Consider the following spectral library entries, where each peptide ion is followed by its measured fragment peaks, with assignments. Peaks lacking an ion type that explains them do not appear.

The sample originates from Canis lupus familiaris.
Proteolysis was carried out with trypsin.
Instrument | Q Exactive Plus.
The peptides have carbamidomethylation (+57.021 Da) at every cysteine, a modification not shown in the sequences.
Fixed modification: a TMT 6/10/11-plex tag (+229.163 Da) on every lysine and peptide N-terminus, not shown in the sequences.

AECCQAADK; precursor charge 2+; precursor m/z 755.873
230.170  1.000 tag ion,
273.213  0.200 a(1),
301.208  0.223 b(1),
376.276  0.663 y(1),
402.256  0.118 a(2),
430.250  0.167 b(2),
491.304  0.142 y(2),
562.344  0.120 y(3),
590.281  0.053 b(3),
633.373  0.093 y(4),
722.315  0.099 a(4),
747.366  0.101 prec-17^2,
750.307  0.102 b(4),
878.368  0.143 b(5),
921.452  0.063 y(6),
949.405  0.143 b(6),
1020.443  0.105 b(7),
1081.488  0.108 y(7),
1135.467  0.214 b(8),
1210.520  0.062 y(8)
Confidence: near certain, 99%